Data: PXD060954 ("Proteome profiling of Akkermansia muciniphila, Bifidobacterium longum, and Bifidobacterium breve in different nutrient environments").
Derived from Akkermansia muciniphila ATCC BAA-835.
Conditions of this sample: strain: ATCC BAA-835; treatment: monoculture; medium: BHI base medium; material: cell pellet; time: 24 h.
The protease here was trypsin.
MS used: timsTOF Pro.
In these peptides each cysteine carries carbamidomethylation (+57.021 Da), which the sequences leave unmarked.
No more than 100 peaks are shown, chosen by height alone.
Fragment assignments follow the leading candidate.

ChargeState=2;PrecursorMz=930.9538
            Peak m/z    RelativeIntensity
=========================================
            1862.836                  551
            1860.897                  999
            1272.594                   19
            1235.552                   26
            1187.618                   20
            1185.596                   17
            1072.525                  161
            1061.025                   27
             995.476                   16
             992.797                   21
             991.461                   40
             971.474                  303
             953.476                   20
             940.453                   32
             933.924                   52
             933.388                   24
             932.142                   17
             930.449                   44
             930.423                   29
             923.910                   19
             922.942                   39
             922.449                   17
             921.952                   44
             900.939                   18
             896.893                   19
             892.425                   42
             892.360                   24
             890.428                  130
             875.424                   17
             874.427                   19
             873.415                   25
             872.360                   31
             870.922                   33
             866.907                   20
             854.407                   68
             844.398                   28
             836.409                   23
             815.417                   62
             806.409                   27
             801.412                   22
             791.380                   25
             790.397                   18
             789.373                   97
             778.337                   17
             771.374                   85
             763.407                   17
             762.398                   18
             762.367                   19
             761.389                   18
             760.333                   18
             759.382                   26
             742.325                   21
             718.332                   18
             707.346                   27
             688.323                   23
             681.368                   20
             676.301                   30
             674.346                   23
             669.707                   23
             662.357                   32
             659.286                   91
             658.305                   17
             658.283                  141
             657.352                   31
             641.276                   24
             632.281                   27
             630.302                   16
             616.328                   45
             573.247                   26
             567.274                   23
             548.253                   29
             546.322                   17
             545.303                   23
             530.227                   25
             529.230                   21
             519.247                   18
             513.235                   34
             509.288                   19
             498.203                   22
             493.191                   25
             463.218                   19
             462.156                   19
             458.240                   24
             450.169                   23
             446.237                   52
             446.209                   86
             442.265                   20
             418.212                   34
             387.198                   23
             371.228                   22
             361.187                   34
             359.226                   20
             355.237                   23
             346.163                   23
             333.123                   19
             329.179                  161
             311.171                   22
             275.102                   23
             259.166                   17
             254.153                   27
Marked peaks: {"446.24": "y4", "545.30": "y5 +V", "616.33": "y6 +A", "971.47": "y9 +PEE", "1072.53": "y10 +T", "1185.60": "y11 +L", "815.42": "y15^2", "446.21": "b4", "676.30": "b6 +TE", "789.37": "b7 +L", "890.43": "b8 +T", "953.48": "y9-H2O", "806.41": "y15-H2O^2", "658.28": "b6-H2O", "771.37": "b7-H2O", "418.21": "a4", "921.95": "parent-H2O^2", "1860.90": "parent", "659.29": "b6-H2O iso1", "922.45": "parent-H2O^2 iso1"}
ID: ACLTTELTPEEAVEAAR (prob. 99%)
Chemical formula: C77H129N21O30S
Calculated monoisotopic mass: 1859.8935 Da
Explained intensity: 48%
Bonds covered: 8 of 16
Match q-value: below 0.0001
Source protein: Carbamoyl phosphate synthase small chain (carA, B2URJ0)
Location: 128-144
Observed mass: 1859.893 Da
Looks chimeric with: SGIAIMTSGGDAAGMNPAIK (2+), giving b4 329.18, b5 442.27, b8 761.39, b10 875.42